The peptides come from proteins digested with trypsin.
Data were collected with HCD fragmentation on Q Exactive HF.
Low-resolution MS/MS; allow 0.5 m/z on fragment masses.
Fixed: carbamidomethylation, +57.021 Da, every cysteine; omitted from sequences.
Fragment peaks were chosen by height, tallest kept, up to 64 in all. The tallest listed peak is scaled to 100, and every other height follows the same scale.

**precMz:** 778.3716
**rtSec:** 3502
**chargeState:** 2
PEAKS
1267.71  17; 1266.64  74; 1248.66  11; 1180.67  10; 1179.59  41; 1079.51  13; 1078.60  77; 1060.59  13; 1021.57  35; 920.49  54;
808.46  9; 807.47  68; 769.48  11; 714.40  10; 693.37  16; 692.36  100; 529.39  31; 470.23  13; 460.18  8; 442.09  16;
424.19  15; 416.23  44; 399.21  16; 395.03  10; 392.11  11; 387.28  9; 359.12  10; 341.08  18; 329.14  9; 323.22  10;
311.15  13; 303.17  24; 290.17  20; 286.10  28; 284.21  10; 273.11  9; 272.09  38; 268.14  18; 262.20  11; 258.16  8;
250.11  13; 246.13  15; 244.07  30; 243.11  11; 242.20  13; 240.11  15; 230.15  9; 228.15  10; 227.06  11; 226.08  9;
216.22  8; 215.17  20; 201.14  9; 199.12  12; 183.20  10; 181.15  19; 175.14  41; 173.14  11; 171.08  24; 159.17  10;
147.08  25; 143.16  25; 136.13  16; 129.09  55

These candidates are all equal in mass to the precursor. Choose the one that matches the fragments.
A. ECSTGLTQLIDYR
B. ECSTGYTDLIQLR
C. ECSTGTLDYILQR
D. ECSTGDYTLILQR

C, i.e. ECSTGTLDYILQR. Ion matches (b and y): 7 for A, 8 for B, 12 for C and 9 for D.

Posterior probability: 0.99
Peak assignments:
* 175.14 = y1 +R
* 303.17 = y2 +Q
* 416.23 = y3 +L
* 529.39 = y4 +I
* 692.36 = y5 +Y
* 807.47 = y6 +D
* 920.49 = y7 +L
* 1021.57 = y8 +T
* 1078.60 = y9 +G
* 1179.59 = y10 +T
* 1266.64 = y11 +S
* 290.17 = b2 +EC
* 286.10 = y2-NH3
* 399.21 = y3-NH3
* 1060.59 = y9-H2O
* 1248.66 = y11-H2O
* 272.09 = b2-H2O
* 359.12 = b3-H2O
* 460.18 = b4-H2O
* 262.20 = a2
* 769.48 = parent-H2O(2+)
* 136.13 = imm Y
* 693.37 = y5 13C
* 808.46 = y6 13C
* 1079.51 = y9 13C
* 1180.67 = y10 13C
* 1267.71 = y11 13C